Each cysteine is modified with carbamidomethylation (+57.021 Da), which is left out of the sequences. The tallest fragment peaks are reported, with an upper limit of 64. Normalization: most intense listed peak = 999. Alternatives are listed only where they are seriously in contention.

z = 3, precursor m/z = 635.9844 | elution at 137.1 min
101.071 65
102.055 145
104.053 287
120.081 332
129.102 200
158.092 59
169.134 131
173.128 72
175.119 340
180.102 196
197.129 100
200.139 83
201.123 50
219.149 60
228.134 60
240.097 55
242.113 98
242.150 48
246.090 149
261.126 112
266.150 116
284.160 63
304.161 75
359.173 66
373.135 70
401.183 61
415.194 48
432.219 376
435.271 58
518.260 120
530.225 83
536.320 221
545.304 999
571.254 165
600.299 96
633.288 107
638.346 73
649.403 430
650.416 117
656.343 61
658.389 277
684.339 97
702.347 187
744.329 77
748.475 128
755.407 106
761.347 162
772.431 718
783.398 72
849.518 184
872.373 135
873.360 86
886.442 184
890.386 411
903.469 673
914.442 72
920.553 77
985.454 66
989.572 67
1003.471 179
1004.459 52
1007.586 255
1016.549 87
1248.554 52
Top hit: [+27.9949]-DFKVDQEIMNIIQER
Est. probability: 80%
Fragment ions: 175.12 y1 | 304.16 y2 | 432.22 y3 | 545.30 y4 | 658.39 y5 | 772.43 y6 | 903.47 y7 | 1016.55 y8 | 518.26 b4 | 633.29 b5 | 761.35 b6 | 890.39 b7 | 1003.47 b8 | 1248.55 b10 | 158.09 y1-17 | 415.19 y3-17 | 755.41 y6-17 | 886.44 y7-17 | 401.18 b3-18 | 872.37 b7-18 | 873.36 b7-17 | 985.45 b8-18 | 200.14 internal NI-28 | 228.13 internal NI | 242.15 internal IQ | 246.09 internal MN | 359.17 internal IMN | 373.14 internal DQE | 101.07 imm. Q | 102.06 imm. E | 104.05 imm. M | 120.08 imm. F

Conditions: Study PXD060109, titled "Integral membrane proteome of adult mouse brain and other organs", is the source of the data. Sample origin: Mus musculus. The sample: genotype: wild type; material: heart; extract: integral membrane fraction (carbonate-extracted); time: adult. The digest was prepared with trypsin.